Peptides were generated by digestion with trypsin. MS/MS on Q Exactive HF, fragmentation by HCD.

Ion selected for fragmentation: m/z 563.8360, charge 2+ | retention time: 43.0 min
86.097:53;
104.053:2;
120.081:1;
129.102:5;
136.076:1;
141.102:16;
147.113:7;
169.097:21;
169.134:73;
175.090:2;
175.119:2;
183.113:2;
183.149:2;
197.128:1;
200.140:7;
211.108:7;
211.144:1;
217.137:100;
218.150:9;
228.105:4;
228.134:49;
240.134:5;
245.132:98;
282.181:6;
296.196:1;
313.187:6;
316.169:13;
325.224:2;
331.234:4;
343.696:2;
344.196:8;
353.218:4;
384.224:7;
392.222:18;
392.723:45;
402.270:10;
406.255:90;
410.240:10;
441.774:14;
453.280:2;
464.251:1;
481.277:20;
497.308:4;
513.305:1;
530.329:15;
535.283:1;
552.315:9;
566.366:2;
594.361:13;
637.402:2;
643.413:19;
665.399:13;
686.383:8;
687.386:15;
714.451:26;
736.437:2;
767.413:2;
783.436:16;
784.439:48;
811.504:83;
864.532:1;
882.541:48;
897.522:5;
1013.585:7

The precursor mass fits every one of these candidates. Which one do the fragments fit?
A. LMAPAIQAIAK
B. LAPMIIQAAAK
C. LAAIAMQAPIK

LMAPAIQAIAK, option A.

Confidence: 99%
Fragment assignments: 86.10 [L/I immonium], 104.05 [M immonium], 129.10 [y1-H2O], 141.10 [int(AP-CO)], 147.11 [y1], 169.10 [int(AP)], 200.14 [y2-H2O], 217.14 [a2], 218.15 [y2], 240.13 [int(APA)], 245.13 [b2], 282.18 [int(PAI)], 313.19 [int(AIQ)], 316.17 [b3], 331.23 [y3], 353.22 [int(APAI)], 384.22 [int(AIQA)], 402.27 [y4], 406.26 [y8(2+)], 410.24 [int(PAIQ)], 441.77 [y9(2+)], 481.28 [int(PAIQA)], 513.31 [y5-NH3], 530.33 [y5], 594.36 [int(PAIQAI)], 643.41 [y6], 714.45 [y7], 811.50 [y8], 882.54 [y9], 1013.59 [y10]